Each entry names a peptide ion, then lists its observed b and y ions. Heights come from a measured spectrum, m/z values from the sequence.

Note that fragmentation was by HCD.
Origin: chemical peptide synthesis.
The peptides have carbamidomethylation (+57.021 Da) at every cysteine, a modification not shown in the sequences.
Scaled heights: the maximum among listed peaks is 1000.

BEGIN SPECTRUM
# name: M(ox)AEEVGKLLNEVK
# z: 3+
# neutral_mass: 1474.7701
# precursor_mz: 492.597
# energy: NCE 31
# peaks
147.113 Th / 700 (y1)
219.080 Th / 300 (b2)
246.181 Th / 770 (y2)
348.122 Th / 190 (b3)
358.221 Th / 100 (y6²⁺)
375.224 Th / 90 (y3)
422.269 Th / 130 (y7²⁺)
450.779 Th / 600 (y8²⁺)
477.165 Th / 170 (b4)
489.267 Th / 740 (y4)
500.314 Th / 570 (y9²⁺)
564.835 Th / 500 (y10²⁺)
576.233 Th / 40 (b5)
602.351 Th / 1000 (y5)
615.805 Th / 50 (b11²⁺)
629.356 Th / 680 (y11²⁺)
664.875 Th / 680 (y12²⁺)
715.435 Th / 940 (y6)
843.530 Th / 70 (y7)
900.551 Th / 260 (y8)
999.620 Th / 70 (y9)
END SPECTRUM

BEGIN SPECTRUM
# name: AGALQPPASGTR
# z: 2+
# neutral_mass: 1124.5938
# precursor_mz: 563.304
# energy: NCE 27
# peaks
200.103 Th / 100 (b3)
294.659 Th / 20 (y6²⁺)
313.187 Th / 160 (b4)
343.185 Th / 100 (y7²⁺)
407.214 Th / 10 (y8²⁺)
441.246 Th / 170 (b5)
588.310 Th / 50 (y6)
685.363 Th / 1000 (y7)
813.421 Th / 120 (y8)
END SPECTRUM

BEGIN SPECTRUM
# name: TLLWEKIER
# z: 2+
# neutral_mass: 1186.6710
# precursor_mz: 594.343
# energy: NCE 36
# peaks
175.119 Th / 280 (y1)
215.139 Th / 900 (b2)
273.174 Th / 20 (y4²⁺)
304.162 Th / 80 (y2)
328.223 Th / 120 (b3)
417.246 Th / 160 (y3)
430.735 Th / 260 (y6²⁺)
487.277 Th / 270 (y7²⁺)
514.302 Th / 30 (b4)
543.819 Th / 40 (y8²⁺)
545.341 Th / 490 (y4)
643.345 Th / 10 (b5)
674.383 Th / 740 (y5)
860.462 Th / 1000 (y6)
973.547 Th / 650 (y7)
1086.631 Th / 20 (y8)
END SPECTRUM

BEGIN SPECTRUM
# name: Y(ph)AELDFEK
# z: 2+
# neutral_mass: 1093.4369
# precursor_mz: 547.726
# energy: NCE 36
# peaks
147.113 Th / 800 (y1)
276.155 Th / 520 (y2)
315.074 Th / 1000 (b2)
326.171 Th / 60 (y5²⁺)
423.224 Th / 840 (y3)
444.117 Th / 300 (b3)
538.251 Th / 890 (y4)
651.335 Th / 810 (y5)
672.228 Th / 40 (b5)
780.377 Th / 720 (y6)
851.415 Th / 440 (y7)
END SPECTRUM

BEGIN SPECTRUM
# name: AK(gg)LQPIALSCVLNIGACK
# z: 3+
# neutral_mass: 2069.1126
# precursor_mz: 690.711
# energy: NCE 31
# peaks
147.113 Th / 160 (y1)
278.166 Th / 40 (b4²⁺)
307.143 Th / 370 (y2)
314.182 Th / 130 (b2)
326.692 Th / 170 (b5²⁺)
378.181 Th / 240 (y3)
383.235 Th / 190 (b6²⁺)
388.210 Th / 30 (y7²⁺)
418.753 Th / 350 (b7²⁺)
427.266 Th / 140 (b3)
435.202 Th / 850 (y4)
475.295 Th / 210 (b8²⁺)
517.760 Th / 60 (y9²⁺)
518.811 Th / 100 (b9²⁺)
548.286 Th / 390 (y5)
555.325 Th / 680 (b4)
561.276 Th / 40 (y10²⁺)
598.826 Th / 20 (b10²⁺)
617.818 Th / 30 (y11²⁺)
648.361 Th / 30 (b11²⁺)
652.378 Th / 160 (b5)
662.329 Th / 780 (y6)
758.405 Th / 140 (y14²⁺)
765.462 Th / 240 (b6)
775.413 Th / 1000 (y7)
818.466 Th / 40 (b14²⁺)
836.499 Th / 700 (b7)
874.482 Th / 440 (y8)
949.583 Th / 180 (b8)
1034.512 Th / 360 (y9)
1121.544 Th / 410 (y10)
1196.646 Th / 50 (b10)
1234.628 Th / 90 (y11)
1295.714 Th / 40 (b11)
1305.665 Th / 110 (y12)
END SPECTRUM

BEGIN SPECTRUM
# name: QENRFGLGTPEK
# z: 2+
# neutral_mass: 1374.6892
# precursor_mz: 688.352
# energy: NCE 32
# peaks
147.113 Th / 290 (y1)
258.108 Th / 20 (b2)
276.155 Th / 100 (y2)
373.208 Th / 1000 (y3)
451.728 Th / 20 (b8²⁺)
474.256 Th / 100 (y4)
502.251 Th / 40 (b9²⁺)
528.253 Th / 60 (b4)
531.277 Th / 90 (y5)
559.801 Th / 160 (y10²⁺)
615.299 Th / 60 (b11²⁺)
624.323 Th / 30 (y11²⁺)
644.361 Th / 40 (y6)
675.321 Th / 10 (b5)
701.383 Th / 70 (y7)
732.342 Th / 50 (b6)
845.426 Th / 150 (b7)
848.451 Th / 50 (y8)
902.448 Th / 130 (b8)
1003.496 Th / 710 (b9)
1100.548 Th / 20 (b10)
1118.595 Th / 60 (y10)
1229.591 Th / 200 (b11)
END SPECTRUM